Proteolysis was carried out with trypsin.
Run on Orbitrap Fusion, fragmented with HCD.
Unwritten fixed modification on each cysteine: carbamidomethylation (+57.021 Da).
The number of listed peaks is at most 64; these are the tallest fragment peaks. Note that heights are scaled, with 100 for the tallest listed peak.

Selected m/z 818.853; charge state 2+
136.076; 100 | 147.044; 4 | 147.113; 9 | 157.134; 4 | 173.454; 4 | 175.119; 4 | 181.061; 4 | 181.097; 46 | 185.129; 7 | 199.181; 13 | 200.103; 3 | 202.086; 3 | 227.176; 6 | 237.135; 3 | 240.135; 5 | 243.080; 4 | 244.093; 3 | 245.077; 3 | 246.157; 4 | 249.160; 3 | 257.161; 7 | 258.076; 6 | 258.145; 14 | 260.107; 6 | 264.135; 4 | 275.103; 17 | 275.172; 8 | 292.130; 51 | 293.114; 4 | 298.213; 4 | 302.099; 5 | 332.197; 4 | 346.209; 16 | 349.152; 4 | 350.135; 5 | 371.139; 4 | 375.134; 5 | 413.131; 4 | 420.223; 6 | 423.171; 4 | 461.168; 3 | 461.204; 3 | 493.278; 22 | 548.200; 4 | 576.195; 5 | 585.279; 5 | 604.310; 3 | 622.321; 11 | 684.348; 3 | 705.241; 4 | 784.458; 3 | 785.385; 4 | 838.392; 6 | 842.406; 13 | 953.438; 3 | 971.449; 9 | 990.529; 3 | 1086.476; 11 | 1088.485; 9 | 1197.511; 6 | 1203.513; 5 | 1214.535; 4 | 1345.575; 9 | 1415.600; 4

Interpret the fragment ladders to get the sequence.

Precursor record: m/z 818.853 | charge 2+ | neutral mass 1635.691 Da.

Reading the y ions from the C-terminus, with water plus a proton (19.018) as the start:
y1 147.113: +128.095 = K
y2 275.172: +128.059 = Q
y3 346.209: +71.037 = A
y4 493.278: +147.069 = F
y5 622.321: +129.043 = E
y6 785.385: +163.064 = Y
y7 842.406: +57.021 = G
y8 971.449: +129.043 = E
y9 1086.476: +115.027 = D
y10 1214.535: +128.059 = Q
y11 1345.575: +131.040 = M
Final y -> MH+: 291.12 = possibly Q + Y (order not shown)

Here is the b series, read from the N-terminus and starting from a proton (1.007):
b2 292.130: +291.123 = possibly Q + Y (order not shown)
b3 423.171: +131.041 = M

Reading, N- to C-terminus: (291.123 Da)MQDEGYEFAQK (unresolved stretches are given as masses).

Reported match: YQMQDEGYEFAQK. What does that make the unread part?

- YQ: calculated 291.122, observed 291.123
Its calculated mass is 1635.688 Da, and the precursor gives 1635.691.

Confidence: 99%
Annotated peaks:
- y1+, 147.113
- y2+, 275.172
- y3+, 346.209
- y4+, 493.278
- y5+, 622.321
- y6+, 785.385
- y7+, 842.406
- y8+, 971.449
- y9+, 1086.476
- y10+, 1214.535
- y11+, 1345.575
- b2+, 292.130
- b3+, 423.171
- y2-H2O+, 257.161
- y2-NH3+, 258.145
- y5-H2O+, 604.310
- y8-H2O+, 953.438
- y10-NH3+, 1197.511
- b2-NH3+, 275.103
- a2+, 264.135
- internal AQ, 200.103
- internal QD, 244.093
- internal DE, 245.077
- internal QM, 260.107
- internal YE, 293.114
- internal DEG, 302.099
- internal EGY, 350.135
- internal MQD, 375.134
- imm Y, 136.076